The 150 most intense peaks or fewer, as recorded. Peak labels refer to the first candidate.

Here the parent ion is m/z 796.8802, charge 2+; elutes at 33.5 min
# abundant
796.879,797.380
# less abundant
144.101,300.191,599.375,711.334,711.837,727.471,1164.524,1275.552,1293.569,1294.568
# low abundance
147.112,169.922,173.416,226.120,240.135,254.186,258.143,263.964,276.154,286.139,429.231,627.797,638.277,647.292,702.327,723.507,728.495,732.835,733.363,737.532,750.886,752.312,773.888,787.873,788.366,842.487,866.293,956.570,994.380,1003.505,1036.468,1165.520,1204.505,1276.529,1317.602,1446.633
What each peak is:
  147.112 y(1)
  276.154 y(2)
  599.375 y(5)
  727.471 y(6)
  842.487 y(7)
  1003.505 y(8)
  1164.524 y(9)
  1293.569 y(10)
  647.292 y(10)^2
  300.191 b(2)
  429.231 b(3)
  866.293 b(6)
  994.380 b(7)
  1204.505 b(9)
  1317.602 b(10)
  1446.633 b(11)
  258.143 y(2)-H2O
  1275.552 y(10)-H2O
  1276.529 y(10)-NH3
  638.277 y(10)-H2O^2
  787.873 parent-H2O^2
  796.879 parent^2
  797.380 parent^2 M+1
  1165.520 y(9) M+1
  1294.568 y(10) M+1
Proposed sequence: LK(+58.01)EC(+58.01)C(+58.01)DKPLLEK
Assignment confidence: toss-up
Observed mass: 1591.746 Da

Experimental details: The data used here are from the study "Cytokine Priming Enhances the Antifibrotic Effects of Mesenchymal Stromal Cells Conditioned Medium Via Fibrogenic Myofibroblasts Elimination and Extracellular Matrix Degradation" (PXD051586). The sample comes from Homo sapiens. Proteolytic enzyme: trypsin. Note that the instrument was Orbitrap Fusion.